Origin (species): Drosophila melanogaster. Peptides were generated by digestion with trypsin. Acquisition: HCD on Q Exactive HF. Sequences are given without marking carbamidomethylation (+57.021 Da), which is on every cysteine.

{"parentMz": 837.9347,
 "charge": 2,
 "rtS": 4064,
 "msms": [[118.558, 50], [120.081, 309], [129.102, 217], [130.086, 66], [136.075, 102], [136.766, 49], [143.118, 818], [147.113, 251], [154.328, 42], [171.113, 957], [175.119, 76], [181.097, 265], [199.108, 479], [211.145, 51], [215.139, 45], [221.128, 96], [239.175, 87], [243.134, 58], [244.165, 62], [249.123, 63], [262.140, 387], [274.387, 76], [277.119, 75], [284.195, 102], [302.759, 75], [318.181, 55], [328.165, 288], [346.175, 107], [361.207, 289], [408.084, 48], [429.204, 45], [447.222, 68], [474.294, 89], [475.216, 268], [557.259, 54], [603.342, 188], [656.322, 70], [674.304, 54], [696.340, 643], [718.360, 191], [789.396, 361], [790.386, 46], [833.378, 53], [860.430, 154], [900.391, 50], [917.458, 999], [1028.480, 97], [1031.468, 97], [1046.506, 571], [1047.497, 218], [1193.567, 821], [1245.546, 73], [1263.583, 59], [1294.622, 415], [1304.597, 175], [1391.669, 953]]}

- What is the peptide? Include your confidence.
  GILPTFEGAADEIVDK
Chance of being right: 0.99

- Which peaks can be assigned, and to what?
  imm F = 120.081, y1-H2O = 129.102, y1-NH3 = 130.086, a2 = 143.118, y1 = 147.113, b2 = 171.113, int PT-H2O = 181.097, int PT = 199.108, int LP = 211.145, int EI-CO = 215.139, int TF-CO = 221.128, int EI = 243.134, int TF = 249.123, y2 = 262.140, int FE = 277.119, b3 = 284.195, int PTF-H2O = 328.165, int PTF = 346.175, y3 = 361.207, y4 = 474.294, int PTFE = 475.216, y5 = 603.342, y13++ = 696.340, y6 = 718.360, y7 = 789.396, y8 = 860.430, y9 = 917.458, y10-H2O = 1028.480, y10 = 1046.506, y11 = 1193.567, y12 = 1294.622, y13 = 1391.669

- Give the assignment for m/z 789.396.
  The peak at m/z 789.396 is y7: the last 7 residues (ADEIVDK), charge 1+.